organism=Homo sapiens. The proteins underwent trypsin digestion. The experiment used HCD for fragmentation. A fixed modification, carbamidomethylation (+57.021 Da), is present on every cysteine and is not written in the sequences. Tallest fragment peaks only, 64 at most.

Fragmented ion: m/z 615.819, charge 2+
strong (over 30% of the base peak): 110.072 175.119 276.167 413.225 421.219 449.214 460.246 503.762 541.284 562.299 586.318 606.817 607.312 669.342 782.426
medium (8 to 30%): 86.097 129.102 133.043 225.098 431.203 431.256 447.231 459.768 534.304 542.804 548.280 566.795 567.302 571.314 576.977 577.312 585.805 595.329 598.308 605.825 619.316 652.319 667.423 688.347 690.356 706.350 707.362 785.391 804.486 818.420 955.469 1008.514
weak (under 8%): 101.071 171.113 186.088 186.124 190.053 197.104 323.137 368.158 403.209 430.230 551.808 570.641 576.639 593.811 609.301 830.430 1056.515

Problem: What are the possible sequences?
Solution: (-17.03)-QLSHLQQHTR
Match probability: 0.99

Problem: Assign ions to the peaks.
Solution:
- 607.312: precursor-NH3^2
- 669.342: y5
- 449.214: b4
- 782.426: y6
- 606.817: precursor-H2O^2
- 460.246: y7^2
- 541.284: y4
- 110.072: imm(H)
- 175.119: y1
- 421.219: a4
- 276.167: y2
- 562.299: b5
- 413.225: y3
- 503.762: y8^2
- 86.097: imm(L/I)
- 690.356: b6
- 534.304: a5
- 225.098: int(SH)
- 818.420: b7
- 652.319: y5-NH3
- 955.469: b8
- 431.203: b4-H2O
- 197.104: int(SH-CO)
- 1056.515: b9
- 101.071: imm(Q)

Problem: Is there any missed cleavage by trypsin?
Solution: No missed sites.

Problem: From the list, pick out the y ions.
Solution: y1, y2, y3, y4, y5, y6, y7 and y8.